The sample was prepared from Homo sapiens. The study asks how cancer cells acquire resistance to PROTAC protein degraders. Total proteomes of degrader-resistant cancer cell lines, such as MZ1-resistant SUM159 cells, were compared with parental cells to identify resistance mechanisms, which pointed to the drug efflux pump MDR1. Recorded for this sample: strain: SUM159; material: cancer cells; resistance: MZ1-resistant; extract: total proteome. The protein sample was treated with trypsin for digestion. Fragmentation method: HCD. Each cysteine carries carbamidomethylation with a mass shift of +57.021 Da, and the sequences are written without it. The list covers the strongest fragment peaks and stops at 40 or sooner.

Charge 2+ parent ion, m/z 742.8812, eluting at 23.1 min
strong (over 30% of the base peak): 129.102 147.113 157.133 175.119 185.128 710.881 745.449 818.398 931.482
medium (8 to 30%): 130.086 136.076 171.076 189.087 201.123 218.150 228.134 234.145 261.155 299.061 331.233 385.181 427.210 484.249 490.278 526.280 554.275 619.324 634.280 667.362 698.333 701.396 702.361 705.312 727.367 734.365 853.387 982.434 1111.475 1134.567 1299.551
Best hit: LGM[+15.9949]HVIIAGNNDSK
Confidence: 90%
Formula: C62H105N19O21S | Calculated monoisotopic mass: 1483.7453 Da | Backbone bonds with an ion: 6 of 13 | Taxon: Homo sapiens | Precursor neutral mass: 1483.748 Da
Peaks accounted for:
mz,ion
147.113,y1
129.102,y1-H2O
931.482,y9
710.881,precursor-CH4SO 2+
818.398,y8
234.145,y2
554.275,b5
130.086,y1-NH3
705.312,y7
634.280,y6
490.278,b5-CH4SO
526.280,a5
667.362,b6
734.365,precursor-NH3 2+
Further peaks fit a co-eluting peptide: LASTEESM[+15.9949]CQLAK [z=2] - b2 185.128, y2 218.150, y3 331.233, y5 619.324, y7 853.387, y8 982.434, y9 1111.475, y11 1299.551